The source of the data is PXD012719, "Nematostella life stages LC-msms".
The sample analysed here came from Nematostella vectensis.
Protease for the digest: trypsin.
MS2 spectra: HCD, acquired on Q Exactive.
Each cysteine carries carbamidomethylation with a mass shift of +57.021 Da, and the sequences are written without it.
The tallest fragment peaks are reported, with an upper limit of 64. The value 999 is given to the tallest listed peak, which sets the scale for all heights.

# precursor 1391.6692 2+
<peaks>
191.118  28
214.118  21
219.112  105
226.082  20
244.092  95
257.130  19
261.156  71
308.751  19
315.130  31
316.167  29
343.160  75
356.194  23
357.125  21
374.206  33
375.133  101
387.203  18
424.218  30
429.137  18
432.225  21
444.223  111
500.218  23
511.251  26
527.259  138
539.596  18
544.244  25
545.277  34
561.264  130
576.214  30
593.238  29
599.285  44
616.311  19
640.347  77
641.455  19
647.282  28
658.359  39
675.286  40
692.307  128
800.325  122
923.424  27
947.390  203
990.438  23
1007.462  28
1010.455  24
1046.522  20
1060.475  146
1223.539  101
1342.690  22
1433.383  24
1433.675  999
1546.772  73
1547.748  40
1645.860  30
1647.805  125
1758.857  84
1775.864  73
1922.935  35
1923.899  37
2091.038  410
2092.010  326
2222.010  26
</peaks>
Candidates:
1. AFVNEMPAFQTIPLYIFCESYGGK [0.99]
Formula: C130H188N28O36S2 | Calculated monoisotopic mass: 2781.3182 Da | Precursor error: +2.0 ppm | Matched intensity: 74% | Bond coverage: 16 of 23 | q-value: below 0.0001
Matched peaks: 261.156 [y3], 424.218 [y4], 511.251 [y5], 800.325 [y7], 947.390 [y8], 1060.475 [y9], 1223.539 [y10], 1433.675 [y12], 1546.772 [y13], 1647.805 [y14], 1775.864 [y15], 1922.935 [y16], 2091.038 [y18], 219.112 [b2], 432.225 [b4], 561.264 [b5], 692.307 [b6], 1007.462 [b9], 544.244 [b5-NH3], 675.286 [b6-NH3], 990.438 [b9-NH3], 191.118 [a2], 214.118 [int(VN)], 226.082 [int(NE-H2O)], 244.092 [int(NE)], 316.167 [int(PAF)], 343.160 [int(VNE)], 357.125 [int(NEM-H2O)], 374.206 [int(PLY)], 375.133 [int(NEM)], 444.223 [int(PAFQ)], 658.359 [int(PAFQTI)]